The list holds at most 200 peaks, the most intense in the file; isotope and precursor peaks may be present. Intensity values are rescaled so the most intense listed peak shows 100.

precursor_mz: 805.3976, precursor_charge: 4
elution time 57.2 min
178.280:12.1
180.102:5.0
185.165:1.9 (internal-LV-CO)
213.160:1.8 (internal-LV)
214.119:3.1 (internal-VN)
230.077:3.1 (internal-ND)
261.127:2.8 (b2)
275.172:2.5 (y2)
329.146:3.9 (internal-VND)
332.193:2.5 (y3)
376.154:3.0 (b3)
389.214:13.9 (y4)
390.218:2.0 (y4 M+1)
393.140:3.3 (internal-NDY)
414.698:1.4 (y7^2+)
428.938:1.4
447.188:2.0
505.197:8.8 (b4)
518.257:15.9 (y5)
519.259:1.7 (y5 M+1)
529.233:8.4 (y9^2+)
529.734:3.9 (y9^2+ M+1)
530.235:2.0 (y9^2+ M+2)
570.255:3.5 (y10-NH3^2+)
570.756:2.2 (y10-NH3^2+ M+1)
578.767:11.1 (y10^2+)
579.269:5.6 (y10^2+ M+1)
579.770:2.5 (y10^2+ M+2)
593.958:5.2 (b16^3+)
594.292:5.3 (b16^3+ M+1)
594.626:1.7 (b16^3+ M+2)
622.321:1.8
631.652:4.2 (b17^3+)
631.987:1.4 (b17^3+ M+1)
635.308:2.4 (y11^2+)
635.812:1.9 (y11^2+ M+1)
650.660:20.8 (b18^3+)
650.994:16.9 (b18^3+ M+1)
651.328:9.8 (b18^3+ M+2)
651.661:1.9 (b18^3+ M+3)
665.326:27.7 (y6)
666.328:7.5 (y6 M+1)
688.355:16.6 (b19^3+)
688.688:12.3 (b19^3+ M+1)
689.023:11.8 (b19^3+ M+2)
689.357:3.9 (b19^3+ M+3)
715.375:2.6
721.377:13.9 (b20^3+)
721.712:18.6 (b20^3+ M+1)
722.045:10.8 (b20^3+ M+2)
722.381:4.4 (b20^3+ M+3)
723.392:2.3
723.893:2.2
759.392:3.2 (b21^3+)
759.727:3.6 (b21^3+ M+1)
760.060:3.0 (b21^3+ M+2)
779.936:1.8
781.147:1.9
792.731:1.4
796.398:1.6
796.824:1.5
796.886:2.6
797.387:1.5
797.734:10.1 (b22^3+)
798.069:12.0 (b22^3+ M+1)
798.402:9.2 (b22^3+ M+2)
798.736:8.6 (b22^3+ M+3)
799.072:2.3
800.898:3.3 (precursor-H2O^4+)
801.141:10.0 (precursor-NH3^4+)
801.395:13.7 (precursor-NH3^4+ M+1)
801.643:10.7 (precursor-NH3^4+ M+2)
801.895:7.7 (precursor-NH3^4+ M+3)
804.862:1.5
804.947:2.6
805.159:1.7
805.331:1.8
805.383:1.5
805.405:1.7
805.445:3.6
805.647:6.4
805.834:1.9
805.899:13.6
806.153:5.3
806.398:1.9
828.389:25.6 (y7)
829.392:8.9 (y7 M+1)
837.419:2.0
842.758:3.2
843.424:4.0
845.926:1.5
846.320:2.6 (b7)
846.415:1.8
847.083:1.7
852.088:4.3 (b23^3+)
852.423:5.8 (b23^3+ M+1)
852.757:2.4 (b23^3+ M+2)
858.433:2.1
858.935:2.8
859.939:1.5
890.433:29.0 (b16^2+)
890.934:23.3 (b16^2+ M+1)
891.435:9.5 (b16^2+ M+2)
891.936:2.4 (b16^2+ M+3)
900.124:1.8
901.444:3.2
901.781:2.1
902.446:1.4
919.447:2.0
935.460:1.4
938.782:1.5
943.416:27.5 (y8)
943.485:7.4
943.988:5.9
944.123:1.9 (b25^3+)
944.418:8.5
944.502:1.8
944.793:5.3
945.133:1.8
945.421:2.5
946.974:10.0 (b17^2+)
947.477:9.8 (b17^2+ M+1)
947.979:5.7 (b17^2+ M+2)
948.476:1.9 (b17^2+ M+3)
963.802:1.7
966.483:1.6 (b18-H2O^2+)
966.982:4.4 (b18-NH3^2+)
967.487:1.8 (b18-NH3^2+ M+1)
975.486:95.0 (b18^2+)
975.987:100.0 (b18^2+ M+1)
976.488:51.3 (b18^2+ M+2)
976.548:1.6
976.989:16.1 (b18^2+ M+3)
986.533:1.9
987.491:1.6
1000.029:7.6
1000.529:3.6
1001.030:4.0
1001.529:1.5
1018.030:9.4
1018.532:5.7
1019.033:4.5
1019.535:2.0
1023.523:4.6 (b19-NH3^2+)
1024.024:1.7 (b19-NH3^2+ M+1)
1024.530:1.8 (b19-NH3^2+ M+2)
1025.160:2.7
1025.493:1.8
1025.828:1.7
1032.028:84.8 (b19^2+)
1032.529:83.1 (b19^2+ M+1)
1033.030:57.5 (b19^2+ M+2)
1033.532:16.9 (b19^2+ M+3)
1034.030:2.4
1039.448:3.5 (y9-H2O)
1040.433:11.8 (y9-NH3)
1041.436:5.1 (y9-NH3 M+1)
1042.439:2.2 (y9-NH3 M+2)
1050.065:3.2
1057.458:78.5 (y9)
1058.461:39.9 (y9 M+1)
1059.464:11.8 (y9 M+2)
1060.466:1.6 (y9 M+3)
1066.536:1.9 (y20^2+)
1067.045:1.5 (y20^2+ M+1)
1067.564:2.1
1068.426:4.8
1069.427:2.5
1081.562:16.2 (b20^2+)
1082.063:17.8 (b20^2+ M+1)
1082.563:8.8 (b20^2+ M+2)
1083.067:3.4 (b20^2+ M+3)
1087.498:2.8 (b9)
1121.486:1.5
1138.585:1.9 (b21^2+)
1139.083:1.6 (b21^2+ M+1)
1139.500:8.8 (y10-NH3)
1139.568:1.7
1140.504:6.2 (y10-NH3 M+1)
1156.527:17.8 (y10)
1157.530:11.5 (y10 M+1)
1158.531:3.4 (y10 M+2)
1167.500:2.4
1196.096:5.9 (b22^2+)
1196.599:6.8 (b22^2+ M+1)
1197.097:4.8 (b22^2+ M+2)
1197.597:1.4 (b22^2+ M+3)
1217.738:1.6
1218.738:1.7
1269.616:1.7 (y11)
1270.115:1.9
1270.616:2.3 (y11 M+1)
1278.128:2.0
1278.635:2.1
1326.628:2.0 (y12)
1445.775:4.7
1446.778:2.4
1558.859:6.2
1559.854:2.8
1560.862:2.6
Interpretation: LM[Oxidation]DEPEDKLPRPVGADLGLVNDYFEGGQK, probability 0.99
PTMs: oxidation on M2
Formula: C141H220N36O48S
Precursor error: +0.4 ppm
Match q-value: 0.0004
Protein's organism: Bacillus subtilis
Order taken from the database: L1-M2, P5-D7, K8-L9, P10-D16, Q28-K29

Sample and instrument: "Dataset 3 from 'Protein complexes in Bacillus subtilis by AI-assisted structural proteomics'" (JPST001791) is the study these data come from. Sample: Bacillus subtilis subsp. subtilis str. 168. Cells crosslinked in suspension with DSSO, lysed; soluble proteome fractionated by protein SEC into pools; tryptic digestion; crosslinked peptides enriched by SCX and separated by peptide SEC; Orbitrap Fusion Lumos or Q Exactive HF LC-MS/MS. Conditions of this sample: strain: 168; material: cells, soluble proteome; treatment: in-cell crosslinking with DSSO; extract: crosslinked peptides enriched by cation exchange and size exclusion chromatography. enzyme=trypsin. Acquired on Orbitrap Fusion Lumos.